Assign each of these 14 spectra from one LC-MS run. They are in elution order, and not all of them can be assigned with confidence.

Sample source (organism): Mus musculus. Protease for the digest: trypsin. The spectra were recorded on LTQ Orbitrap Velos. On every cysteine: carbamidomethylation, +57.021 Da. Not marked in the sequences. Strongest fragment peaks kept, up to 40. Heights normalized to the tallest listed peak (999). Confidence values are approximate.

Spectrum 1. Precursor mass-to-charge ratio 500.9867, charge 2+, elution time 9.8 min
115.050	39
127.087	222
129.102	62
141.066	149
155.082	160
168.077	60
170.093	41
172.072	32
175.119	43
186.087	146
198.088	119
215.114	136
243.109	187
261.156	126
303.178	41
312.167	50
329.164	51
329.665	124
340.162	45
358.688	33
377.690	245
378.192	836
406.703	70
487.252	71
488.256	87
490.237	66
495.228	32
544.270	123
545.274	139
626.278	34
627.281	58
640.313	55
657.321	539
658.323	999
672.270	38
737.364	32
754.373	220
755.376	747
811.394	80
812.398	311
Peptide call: unidentified

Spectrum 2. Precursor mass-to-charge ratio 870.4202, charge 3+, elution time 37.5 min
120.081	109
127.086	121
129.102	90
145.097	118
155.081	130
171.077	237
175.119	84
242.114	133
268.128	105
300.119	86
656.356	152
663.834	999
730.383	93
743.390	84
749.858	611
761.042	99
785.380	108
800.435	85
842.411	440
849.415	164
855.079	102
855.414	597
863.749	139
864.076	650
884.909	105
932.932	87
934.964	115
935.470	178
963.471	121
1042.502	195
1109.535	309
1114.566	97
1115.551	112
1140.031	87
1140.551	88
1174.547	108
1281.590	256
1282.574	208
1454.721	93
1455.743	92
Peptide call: unidentified

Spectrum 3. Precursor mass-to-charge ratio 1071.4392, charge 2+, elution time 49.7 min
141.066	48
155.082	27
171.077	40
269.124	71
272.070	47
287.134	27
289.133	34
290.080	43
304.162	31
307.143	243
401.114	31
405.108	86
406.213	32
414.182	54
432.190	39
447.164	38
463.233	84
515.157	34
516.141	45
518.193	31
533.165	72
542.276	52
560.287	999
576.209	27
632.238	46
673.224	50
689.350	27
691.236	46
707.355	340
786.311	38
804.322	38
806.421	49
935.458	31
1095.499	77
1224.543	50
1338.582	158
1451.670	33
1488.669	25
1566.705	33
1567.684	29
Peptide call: GTQCEDINECEVFPGVCK, probability 90%
Annotated peaks: 307.143 = y2, 406.213 = y3, 463.233 = y4, 560.287 = y5, 707.355 = y6, 806.421 = y7, 935.458 = y8, 1095.499 = y9, 1224.543 = y10, 1338.582 = y11, 1451.670 = y12, 1566.705 = y13, 287.134 = b3, 447.164 = b4, 576.209 = b5, 691.236 = b6, 804.322 = b7, 289.133 = y2-H2O, 141.066 = b2-H2O, 269.124 = b3-H2O, 673.224 = b6-H2O, 786.311 = b7-H2O, 155.082 = internal PG, 272.070 = internal CE-H2O, 290.080 = internal CE, 405.108 = internal CED, 414.182 = internal PGVC, 518.193 = internal CEDI, 533.165 = internal QCED

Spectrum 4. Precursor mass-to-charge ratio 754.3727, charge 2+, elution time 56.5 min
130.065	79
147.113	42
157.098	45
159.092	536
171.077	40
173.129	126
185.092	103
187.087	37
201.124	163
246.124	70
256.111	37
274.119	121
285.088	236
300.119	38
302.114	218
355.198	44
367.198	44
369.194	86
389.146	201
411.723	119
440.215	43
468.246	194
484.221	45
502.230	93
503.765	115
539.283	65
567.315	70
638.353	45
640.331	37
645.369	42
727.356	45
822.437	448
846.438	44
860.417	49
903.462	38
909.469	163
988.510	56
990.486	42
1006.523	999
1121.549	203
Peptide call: LSWDPSPSAVTGYK, probability 99%
Annotated peaks: 147.113 = y1, 367.198 = y3, 468.246 = y4, 567.315 = y5, 638.353 = y6, 822.437 = y8, 411.723 = y8²⁺, 909.469 = y9, 1006.523 = y10, 503.765 = y10²⁺, 1121.549 = y11, 201.124 = b2, 502.230 = b4, 988.510 = y10-H2O, 369.194 = b3-H2O, 484.221 = b4-H2O, 173.129 = a2, 157.098 = internal PS-CO, 185.092 = internal PS, 246.124 = internal SW-CO, 256.111 = internal SW-H2O, 274.119 = internal SW, 300.119 = internal DPS, 302.114 = internal WD, 355.198 = internal PSAV, 389.146 = internal SWD, 440.215 = internal PSPSA, 539.283 = internal PSPSAV, 159.092 = imm(W)

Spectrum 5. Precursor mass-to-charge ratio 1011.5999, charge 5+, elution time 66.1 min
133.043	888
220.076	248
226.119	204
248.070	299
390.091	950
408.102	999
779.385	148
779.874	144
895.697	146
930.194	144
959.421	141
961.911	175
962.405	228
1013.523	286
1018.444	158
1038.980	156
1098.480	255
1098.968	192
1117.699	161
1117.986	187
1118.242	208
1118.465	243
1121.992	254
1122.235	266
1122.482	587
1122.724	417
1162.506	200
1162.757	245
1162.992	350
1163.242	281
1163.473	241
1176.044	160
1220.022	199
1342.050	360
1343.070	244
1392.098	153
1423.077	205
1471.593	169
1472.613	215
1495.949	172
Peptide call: no peptide assigned

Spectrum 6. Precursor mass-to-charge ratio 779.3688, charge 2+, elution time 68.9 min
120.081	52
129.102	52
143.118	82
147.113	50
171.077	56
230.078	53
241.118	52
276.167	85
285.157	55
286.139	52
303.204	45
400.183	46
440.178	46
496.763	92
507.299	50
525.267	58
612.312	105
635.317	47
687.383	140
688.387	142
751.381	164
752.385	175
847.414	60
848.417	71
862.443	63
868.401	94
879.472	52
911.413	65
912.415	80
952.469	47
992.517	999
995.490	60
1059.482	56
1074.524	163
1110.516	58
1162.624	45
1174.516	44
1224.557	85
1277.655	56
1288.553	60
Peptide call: no confident match

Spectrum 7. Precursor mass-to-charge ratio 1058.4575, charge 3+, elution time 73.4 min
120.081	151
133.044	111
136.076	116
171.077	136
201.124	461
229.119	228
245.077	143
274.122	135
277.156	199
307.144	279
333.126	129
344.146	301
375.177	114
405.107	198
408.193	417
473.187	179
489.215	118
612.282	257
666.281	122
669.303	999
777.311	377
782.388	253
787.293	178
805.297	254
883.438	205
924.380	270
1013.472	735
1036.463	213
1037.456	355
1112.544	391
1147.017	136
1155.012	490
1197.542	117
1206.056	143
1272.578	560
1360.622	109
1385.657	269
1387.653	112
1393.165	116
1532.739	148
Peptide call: DLDECQTKQHNCQFLCVNTLGGFTCK, probability 90%
Annotated peaks: 307.144 = y2, 408.193 = y3, 612.282 = y5, 669.303 = y6, 782.388 = y7, 883.438 = y8, 229.119 = b2, 344.146 = b3, 473.187 = b4, 201.124 = a2, 245.077 = internal DE, 274.122 = internal LC, 405.107 = internal DEC, 120.081 = imm(F), 133.044 = imm(C(cam))

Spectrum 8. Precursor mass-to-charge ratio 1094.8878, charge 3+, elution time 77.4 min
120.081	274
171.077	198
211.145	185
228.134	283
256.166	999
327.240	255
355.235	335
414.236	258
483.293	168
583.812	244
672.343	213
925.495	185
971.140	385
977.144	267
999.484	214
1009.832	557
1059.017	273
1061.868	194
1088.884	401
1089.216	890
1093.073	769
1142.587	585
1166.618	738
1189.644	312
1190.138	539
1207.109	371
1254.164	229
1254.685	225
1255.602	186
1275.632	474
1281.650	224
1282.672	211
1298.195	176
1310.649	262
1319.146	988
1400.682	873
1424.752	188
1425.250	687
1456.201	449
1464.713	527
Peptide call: VGVVQYSHEGTFEAIRLDDERVNSLSSFK, probability 90%
Annotated peaks: 1166.618 = y10, 583.812 = y10²⁺, 1281.650 = y11, 925.495 = y16²⁺, 1142.587 = y20²⁺, 1207.109 = y21²⁺, 1275.632 = y22²⁺, 1319.146 = y23²⁺, 1400.682 = y24²⁺, 1464.713 = y25²⁺, 1009.832 = y26³⁺, 1061.868 = y28³⁺, 256.166 = b3, 355.235 = b4, 483.293 = b5, 999.484 = b9, 1059.017 = b19²⁺, 1310.649 = y23-NH3²⁺, 1456.201 = y25-NH3²⁺, 327.240 = a4, 1088.884 = precursor-H2O³⁺, 1089.216 = precursor-NH3³⁺, 228.134 = internal VQ, 414.236 = internal VNSL, 120.081 = imm(F)

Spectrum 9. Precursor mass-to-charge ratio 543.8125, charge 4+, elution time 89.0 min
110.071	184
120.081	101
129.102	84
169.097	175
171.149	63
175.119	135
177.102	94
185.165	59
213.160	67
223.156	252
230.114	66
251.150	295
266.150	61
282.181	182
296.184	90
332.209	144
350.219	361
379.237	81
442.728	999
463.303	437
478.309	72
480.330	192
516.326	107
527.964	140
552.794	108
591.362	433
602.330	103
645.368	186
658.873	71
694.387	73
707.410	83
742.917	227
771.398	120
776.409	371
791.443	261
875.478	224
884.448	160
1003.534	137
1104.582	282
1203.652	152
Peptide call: HIVLQPPAIVTQVMEVNKR, probability 99%
Annotated peaks: 175.119 = y1, 516.326 = y4, 645.368 = y5, 776.409 = y6, 875.478 = y7, 1003.534 = y8, 1104.582 = y9, 552.794 = y9²⁺, 1203.652 = y10, 602.330 = y10²⁺, 658.873 = y11²⁺, 694.387 = y12²⁺, 742.917 = y13²⁺, 791.443 = y14²⁺, 527.964 = y14³⁺, 251.150 = b2, 350.219 = b3, 463.303 = b4, 591.362 = b5, 296.184 = b5²⁺, 332.209 = b3-H2O, 223.156 = a2, 169.097 = internal PA, 185.165 = internal IV-CO, 213.160 = internal IV, 230.114 = internal TQ, 266.150 = internal PPA, 282.181 = internal PAI, 379.237 = internal PPAI, 110.071 = imm(H)

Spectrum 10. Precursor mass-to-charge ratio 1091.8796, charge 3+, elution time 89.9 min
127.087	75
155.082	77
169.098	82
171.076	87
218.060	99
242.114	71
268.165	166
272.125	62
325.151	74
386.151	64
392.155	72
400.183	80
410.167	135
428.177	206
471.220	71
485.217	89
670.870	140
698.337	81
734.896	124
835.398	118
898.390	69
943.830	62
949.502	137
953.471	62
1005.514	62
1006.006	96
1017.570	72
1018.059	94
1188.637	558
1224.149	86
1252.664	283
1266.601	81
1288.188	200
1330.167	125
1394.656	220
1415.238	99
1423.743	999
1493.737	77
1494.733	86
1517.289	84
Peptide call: unassigned
Part of the spectrum fits: GCPAVMPIDHVYGTLGIVGATTTQHYSDVSK [z=3] - 218.060 = b2, 386.151 = b4, 485.217 = b5, 698.337 = y6, 835.398 = y7, 1266.601 = y11, 1394.656 = y13

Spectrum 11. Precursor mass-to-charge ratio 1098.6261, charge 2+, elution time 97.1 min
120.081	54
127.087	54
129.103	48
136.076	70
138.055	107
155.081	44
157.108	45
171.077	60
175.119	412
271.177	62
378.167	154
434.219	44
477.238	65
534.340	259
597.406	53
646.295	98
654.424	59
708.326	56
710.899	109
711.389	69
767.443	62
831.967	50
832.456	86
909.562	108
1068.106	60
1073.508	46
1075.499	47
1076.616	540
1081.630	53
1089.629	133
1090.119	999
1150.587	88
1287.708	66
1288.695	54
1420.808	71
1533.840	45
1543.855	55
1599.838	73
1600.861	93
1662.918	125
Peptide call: RLTLLGGPTPNTGAALEFVLR, probability 90%
Annotated peaks: 175.119 = y1, 534.340 = y4, 1076.616 = y10, 1287.708 = y12, 1599.838 = y16, 597.406 = b5, 654.424 = b6, 909.562 = b9, 1420.808 = b15, 710.899 = b15²⁺, 767.443 = b16²⁺, 1662.918 = b17, 831.967 = b17²⁺, 157.108 = y1-H2O, 271.177 = y2-NH3, 1089.629 = precursor-H2O²⁺, 1090.119 = precursor-NH3²⁺, 127.087 = internal GP-CO, 155.081 = internal GP, 120.081 = imm(F)

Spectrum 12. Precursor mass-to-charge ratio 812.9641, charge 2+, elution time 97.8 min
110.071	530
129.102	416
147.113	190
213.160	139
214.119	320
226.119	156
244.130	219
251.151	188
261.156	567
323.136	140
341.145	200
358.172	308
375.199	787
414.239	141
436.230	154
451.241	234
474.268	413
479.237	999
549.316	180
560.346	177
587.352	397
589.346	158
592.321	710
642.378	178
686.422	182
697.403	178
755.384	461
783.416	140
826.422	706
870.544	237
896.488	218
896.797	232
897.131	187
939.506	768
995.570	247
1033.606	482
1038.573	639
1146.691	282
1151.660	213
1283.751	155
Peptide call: IGHGNLPHLQQRVR, probability 90%
Annotated peaks: 1033.606 = y8, 1146.691 = y9, 479.237 = b5, 592.321 = b6, 826.422 = b8, 939.506 = b9, 451.241 = a5, 110.071 = imm(H)

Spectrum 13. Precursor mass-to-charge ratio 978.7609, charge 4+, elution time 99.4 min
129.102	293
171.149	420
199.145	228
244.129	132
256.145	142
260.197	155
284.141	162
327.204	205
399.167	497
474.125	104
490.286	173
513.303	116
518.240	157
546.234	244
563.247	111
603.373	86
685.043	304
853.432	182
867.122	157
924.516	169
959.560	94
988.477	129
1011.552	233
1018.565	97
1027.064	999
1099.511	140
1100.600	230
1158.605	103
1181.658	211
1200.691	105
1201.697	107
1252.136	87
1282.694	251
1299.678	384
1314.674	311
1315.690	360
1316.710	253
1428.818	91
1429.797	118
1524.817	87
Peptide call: VVQCSDLGLDKVPWDFPPDTTLLDLQNNKITEIK, probability 90%
Annotated peaks: 260.197 = y2, 490.286 = y4, 603.373 = y5, 959.560 = y8, 1200.691 = y10, 1428.818 = y12, 1027.064 = y18²⁺, 685.043 = y18³⁺, 1100.600 = y19²⁺, 1299.678 = y22²⁺, 199.145 = b2, 327.204 = b3, 1314.674 = b12, 129.102 = y1-H2O, 171.149 = a2, 244.129 = internal DK, 256.145 = internal PW-CO, 284.141 = internal PW, 399.167 = internal PWD, 546.234 = internal PWDF, 1201.697 = y10 isotope
Likely co-fragmented peptide: NTFAEITGLSPGVTYLFK [z=2] - 563.247 = b5, 924.516 = y8, 1011.552 = y9, 1181.658 = y11

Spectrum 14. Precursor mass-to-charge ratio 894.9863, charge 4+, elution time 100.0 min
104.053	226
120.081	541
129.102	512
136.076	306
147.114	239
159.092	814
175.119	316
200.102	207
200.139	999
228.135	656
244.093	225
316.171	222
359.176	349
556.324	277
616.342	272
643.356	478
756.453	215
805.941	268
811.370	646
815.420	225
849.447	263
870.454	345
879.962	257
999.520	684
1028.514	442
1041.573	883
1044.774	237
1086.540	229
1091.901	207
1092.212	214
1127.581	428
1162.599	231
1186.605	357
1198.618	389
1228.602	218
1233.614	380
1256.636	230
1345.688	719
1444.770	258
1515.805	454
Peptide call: SLPSLPQQLIQPLTTYVSGGVQEVPLSQPESKR, probability 60%
Annotated peaks: 175.119 = y1, 616.342 = y5, 1041.573 = y9, 805.941 = y15²⁺, 849.447 = y16²⁺, 136.076 = imm(Y)